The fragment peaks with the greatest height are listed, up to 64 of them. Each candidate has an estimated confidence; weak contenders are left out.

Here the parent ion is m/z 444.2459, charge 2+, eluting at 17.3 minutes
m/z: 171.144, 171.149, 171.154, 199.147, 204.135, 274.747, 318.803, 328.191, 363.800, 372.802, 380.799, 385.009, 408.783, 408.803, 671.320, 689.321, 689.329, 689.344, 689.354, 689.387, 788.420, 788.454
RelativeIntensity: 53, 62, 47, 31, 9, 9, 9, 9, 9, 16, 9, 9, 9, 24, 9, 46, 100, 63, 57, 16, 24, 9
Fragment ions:
a2	171.149
b2	199.147
y2	204.135
b3	328.191
y6-18	671.320
y6	689.344
y7	788.420
Leading candidate: VVEENLGK
Confidence: very strong, 99%
PTMs: none; Elemental formula: C38H66N10O14; Mass error: +1.4 ppm; Bonds covered: 4 of 7; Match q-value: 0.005; Protein match: glutathione transferase (QYE76_055076, A0AAD8SZQ8); Position in protein: 131-138; Protein's organism: Lolium multiflorum; Observed mass: 886.477 Da

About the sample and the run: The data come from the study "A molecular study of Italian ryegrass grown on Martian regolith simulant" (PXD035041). Origin (species): Lolium multiflorum. Enzyme: trypsin. Data acquired on TripleTOF 6600.